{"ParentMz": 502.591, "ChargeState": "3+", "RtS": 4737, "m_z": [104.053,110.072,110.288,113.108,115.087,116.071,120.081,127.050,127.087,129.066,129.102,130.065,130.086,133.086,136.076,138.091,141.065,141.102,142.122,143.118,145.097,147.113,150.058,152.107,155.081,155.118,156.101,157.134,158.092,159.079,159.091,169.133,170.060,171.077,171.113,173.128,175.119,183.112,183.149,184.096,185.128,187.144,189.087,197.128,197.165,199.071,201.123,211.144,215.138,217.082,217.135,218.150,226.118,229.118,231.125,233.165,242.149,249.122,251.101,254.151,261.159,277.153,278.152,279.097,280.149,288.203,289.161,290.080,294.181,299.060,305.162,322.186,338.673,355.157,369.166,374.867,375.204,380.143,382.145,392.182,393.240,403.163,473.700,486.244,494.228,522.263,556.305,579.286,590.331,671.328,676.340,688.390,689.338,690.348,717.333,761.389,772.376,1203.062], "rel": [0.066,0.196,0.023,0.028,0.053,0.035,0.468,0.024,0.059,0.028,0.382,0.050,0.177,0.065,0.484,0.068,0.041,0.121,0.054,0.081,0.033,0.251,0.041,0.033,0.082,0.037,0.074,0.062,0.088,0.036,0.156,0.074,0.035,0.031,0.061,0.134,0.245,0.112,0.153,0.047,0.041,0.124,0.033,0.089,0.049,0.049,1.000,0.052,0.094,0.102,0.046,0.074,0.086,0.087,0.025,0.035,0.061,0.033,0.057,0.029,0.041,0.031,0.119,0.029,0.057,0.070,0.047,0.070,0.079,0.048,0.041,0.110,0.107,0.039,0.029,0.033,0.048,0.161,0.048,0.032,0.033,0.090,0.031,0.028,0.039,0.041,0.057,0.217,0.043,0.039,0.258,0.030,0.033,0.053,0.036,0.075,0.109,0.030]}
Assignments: [(175.119, "y1"), (322.186, "y2"), (226.118, "y3(2+)"), (522.263, "y4"), (579.286, "y5"), (676.340, "y6"), (338.673, "y6(2+)"), (689.338, "y11(2+)"), (158.092, "b2(2+)"), (717.333, "b5"), (305.162, "y2-NH3"), (355.157, "PGAE internal"), (403.163, "C[+57.0215]EL internal"), (120.081, "Imm-F"), (159.091, "Imm-W")]
Leading candidate: KWC[+57.0215]ELIPGAEFR
Conf.: almost certain, 99%
Close rivals: none found
Modifications: carbamidomethylation on C3
Chemical formula: C69H104N18O18S
Monoisotopic mass: 1504.7497 Da
Intensity explained: 23%
Backbone bonds with an ion: 9 of 11
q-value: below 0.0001
Species: Homo sapiens
Order not fixed by the main ion series: C3-L5

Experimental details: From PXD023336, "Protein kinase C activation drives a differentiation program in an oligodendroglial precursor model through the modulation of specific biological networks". organism=Homo sapiens. The study examines how protein kinase C stimulation by phorbol ester (PMA) drives differentiation of the MO3.13 human oligodendroglial cell line, using label-free shotgun proteomics. Only untreated control runs are present in this set. The sample: strain: MO3.13 oligodendroglial cell line; material: cells; treatment: untreated control; medium: DMEM high glucose with 10% FBS. The proteins had been digested by trypsin. For these measurements the instrument was Q Exactive and fragmentation was done by HCD.